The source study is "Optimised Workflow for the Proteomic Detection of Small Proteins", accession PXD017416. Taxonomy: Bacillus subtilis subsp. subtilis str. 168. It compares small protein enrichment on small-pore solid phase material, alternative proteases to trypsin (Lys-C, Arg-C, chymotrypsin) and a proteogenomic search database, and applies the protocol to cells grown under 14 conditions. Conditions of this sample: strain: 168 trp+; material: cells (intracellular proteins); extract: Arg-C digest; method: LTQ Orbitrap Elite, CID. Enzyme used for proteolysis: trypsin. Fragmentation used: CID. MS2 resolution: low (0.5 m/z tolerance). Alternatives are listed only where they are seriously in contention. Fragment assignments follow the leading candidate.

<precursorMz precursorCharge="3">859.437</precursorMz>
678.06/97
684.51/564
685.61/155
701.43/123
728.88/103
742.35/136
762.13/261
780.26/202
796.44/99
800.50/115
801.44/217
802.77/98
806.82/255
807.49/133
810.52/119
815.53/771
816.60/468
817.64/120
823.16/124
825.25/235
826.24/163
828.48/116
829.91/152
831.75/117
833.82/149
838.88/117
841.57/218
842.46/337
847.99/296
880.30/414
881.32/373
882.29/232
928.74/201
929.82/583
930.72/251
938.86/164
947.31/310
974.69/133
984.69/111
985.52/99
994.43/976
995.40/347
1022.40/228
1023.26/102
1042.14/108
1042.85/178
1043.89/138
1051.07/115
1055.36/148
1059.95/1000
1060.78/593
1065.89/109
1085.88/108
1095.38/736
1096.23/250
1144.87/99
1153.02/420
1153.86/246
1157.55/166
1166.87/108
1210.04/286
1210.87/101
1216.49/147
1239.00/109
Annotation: y6+ 684.51, y7+ 815.53, y8+ 928.74, y12++ 678.06, y15++ 880.30, y16++ 929.82, y17++ 994.43, y18++ 1059.95, y19++ 1095.38, y20++ 1153.02, b17++ or b9-H2O+ 947.31, y6+ iso1 685.61, y7+ iso1 816.60
Possible peptides: {"TGNDAMEVFEQALKNIMPVLEVK": "firm"}
Formula: C113H186N28O36S2
Monoisotopic mass: 2575.3026 Da
Intensity explained: 43%
Cleavages seen: 10 of 22
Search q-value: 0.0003
Protein match: Small ribosomal subunit protein uS7 (rpsG, P21469)
Species: Bacillus subtilis
Order taken from the database: T1-N3, F9-Q11, A12-N15, P18-K23